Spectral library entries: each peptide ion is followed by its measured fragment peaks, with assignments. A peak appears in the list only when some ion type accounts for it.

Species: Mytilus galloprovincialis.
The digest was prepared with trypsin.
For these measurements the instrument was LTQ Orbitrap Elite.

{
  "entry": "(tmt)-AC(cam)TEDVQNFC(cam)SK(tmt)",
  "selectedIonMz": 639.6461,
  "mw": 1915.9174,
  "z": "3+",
  "mass": [101.071, 102.055, 120.080, 230.170, 376.276, 463.310, 623.337, 691.325, 770.410, 806.354, 884.453, 905.416],
  "rel": [79, 77, 205, 434, 179, 142, 350, 85, 63, 999, 106, 221],
  "label": ["imm. Q", "imm. E", "imm. F", "tag ion", "y1", "y2", "y3", "b4", "y4", "b5", "y5", "b6"]
}
P(correct): 99%

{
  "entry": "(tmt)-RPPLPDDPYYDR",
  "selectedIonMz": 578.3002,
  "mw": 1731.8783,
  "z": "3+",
  "mass": [136.076, 158.092, 175.119, 213.086, 230.170, 233.128, 261.122, 273.118, 328.113, 386.270, 436.184, 453.210, 466.297, 676.431, 713.325, 828.346, 905.535, 1020.561, 1040.427],
  "rel": [209, 53, 232, 66, 66, 53, 86, 50, 70, 40, 43, 39, 72, 110, 999, 96, 62, 55, 154],
  "label": ["imm. Y", "y1-17", "y1", "internal PD", "tag ion", "internal PY-28", "internal PY", "y2-17", "internal PDD", "b1", "y3-17", "y3", "b2-17", "b4-17", "y5", "y6", "b6", "b7", "y8"]
}
P(correct): 99%

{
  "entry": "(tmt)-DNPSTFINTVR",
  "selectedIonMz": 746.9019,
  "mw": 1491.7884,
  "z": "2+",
  "mass": [112.087, 120.081, 175.119, 230.171, 274.189, 345.198, 375.236, 431.246, 459.241, 472.253, 489.279, 556.293, 602.366, 625.317, 643.325, 716.382, 726.364, 744.373, 749.435, 863.446, 873.434, 891.442, 937.513, 1004.533, 1016.544, 1034.562, 1118.568, 1131.580, 1148.606, 1219.618, 1492.802],
  "rel": [55, 371, 406, 610, 108, 471, 53, 186, 336, 75, 88, 56, 99, 112, 104, 102, 226, 553, 108, 141, 83, 554, 136, 113, 54, 925, 137, 177, 999, 109, 135],
  "label": ["imm. R-17", "imm. F", "y1", "tag ion", "y2", "b1", "y3", "a2", "b2", "y4-17", "y4", "b3", "y5", "b4-18", "b4", "a5", "b5-18", "b5", "y6", "a6", "b6-18", "b6", "y8", "b7", "y9-18", "y9", "b8", "y10-17", "y10", "b9", "prec"]
}
P(correct): 99%

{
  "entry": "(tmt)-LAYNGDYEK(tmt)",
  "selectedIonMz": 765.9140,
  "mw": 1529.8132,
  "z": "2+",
  "mass": [136.076, 230.170, 315.260, 343.254, 376.276, 386.296, 414.292, 505.318, 549.361, 577.356, 668.383, 691.394, 840.426, 846.412, 863.445, 954.468, 1117.529, 1155.545, 1188.574],
  "rel": [63, 999, 278, 294, 259, 110, 280, 71, 78, 129, 177, 97, 139, 43, 281, 96, 114, 96, 330],
  "label": ["imm. Y", "tag ion", "a1", "b1", "y1", "a2", "b2", "y2", "a3", "b3", "y3", "b4", "y5", "b6-17", "b6", "y6", "y7", "b8", "y8"]
}
P(correct): 99%